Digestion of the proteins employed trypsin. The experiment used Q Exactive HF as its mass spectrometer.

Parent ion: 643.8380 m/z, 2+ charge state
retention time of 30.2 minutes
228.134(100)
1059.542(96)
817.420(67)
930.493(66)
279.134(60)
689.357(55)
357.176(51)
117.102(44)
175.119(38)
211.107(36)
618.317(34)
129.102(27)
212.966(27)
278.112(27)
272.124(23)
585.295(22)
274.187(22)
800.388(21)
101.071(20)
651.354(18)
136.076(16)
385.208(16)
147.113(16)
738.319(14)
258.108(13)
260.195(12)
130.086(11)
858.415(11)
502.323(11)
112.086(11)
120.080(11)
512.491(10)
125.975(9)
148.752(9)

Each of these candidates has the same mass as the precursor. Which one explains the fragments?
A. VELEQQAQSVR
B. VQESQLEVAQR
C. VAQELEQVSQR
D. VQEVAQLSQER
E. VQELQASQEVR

E (VQELQASQEVR). Match counts for b and y ions: 2 for A, 5 for B, 1 for C, 5 for D and 9 for E.

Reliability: confident, 99%
Peak assignments:
mz,ion
175.12,y1
274.19,y2
618.32,y5
689.36,y6
817.42,y7
930.49,y8
1059.54,y9
228.13,b2
357.18,b3
800.39,y7-NH3
585.30,y10-H2O^2
211.11,b2-NH3
258.11,int QE
101.07,immonium Q
112.09,immonium R-NH3